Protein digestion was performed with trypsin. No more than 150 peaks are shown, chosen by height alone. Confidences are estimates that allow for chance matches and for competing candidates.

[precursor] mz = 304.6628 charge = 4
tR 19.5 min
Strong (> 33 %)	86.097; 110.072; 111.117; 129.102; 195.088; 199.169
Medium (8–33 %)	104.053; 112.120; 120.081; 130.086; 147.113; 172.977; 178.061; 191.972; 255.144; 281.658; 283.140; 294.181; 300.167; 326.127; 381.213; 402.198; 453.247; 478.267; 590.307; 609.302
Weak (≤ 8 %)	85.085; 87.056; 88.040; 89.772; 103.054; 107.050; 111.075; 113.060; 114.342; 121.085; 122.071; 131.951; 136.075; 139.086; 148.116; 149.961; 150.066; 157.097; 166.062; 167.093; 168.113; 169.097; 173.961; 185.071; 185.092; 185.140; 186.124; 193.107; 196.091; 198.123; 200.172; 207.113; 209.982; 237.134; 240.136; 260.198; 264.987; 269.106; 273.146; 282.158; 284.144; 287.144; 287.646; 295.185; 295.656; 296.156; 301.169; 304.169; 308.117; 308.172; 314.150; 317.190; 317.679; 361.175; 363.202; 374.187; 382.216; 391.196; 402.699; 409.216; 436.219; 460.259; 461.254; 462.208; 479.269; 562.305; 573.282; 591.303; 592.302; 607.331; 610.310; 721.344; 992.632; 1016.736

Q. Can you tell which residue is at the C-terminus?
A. Residue: lysine (K).

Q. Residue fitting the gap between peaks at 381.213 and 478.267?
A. The peaks are 97.054 apart, matching proline (P) with residue mass 97.053.

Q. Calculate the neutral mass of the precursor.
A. 1214.622 Da. Working: subtract the proton mass 1.00728 from the m/z, then multiply by 4.

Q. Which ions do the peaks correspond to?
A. {"86.10": "imm(L/I)", "87.06": "imm(N)", "104.05": "imm(M)", "110.07": "imm(H)", "111.08": "imm(H) M+1", "120.08": "imm(F)", "121.09": "imm(F) M+1", "129.10": "y1-H2O", "130.09": "y1-NH3", "147.11": "y1", "148.12": "y1 M+1", "157.10": "internal-PS-CO", "167.09": "internal-GH-CO", "168.11": "b2-H2O", "169.10": "b2-NH3", "185.09": "internal-PS", "186.12": "b2", "195.09": "internal-GH", "196.09": "internal-GH M+1", "198.12": "b4-H2O++", "269.11": "internal-HM", "283.14": "b3-NH3", "284.14": "b3-NH3 M+1", "294.18": "y2", "295.19": "y2 M+1", "295.66": "b6-NH3++", "296.16": "b6-NH3++ M+1", "300.17": "b3", "301.17": "b3 M+1", "308.17": "internal-IGH", "326.13": "internal-GHM", "361.18": "b7-NH3++", "363.20": "y3-H2O", "381.21": "y3", "382.22": "y3 M+1", "402.20": "y7++", "402.70": "y7++ M+1", "453.25": "b5-NH3", "460.26": "y4-H2O", "478.27": "y4", "479.27": "y4 M+1", "590.31": "b6-NH3", "607.33": "b6", "609.30": "y5", "610.31": "y5 M+1", "721.34": "b7-NH3"}

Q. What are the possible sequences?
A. KGNIGHMPSFK (0.99)

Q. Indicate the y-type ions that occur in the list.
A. y1, y2, y3, y4, y5 and y7.

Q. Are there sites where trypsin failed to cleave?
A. 1 in total, after K1.

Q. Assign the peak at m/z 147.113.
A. At m/z 147.113 the ion is y1, which denotes the last residue (K), charge 1+.

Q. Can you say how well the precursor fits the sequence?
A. The theoretical m/z is 304.6630, which gives an error of -0.8 ppm.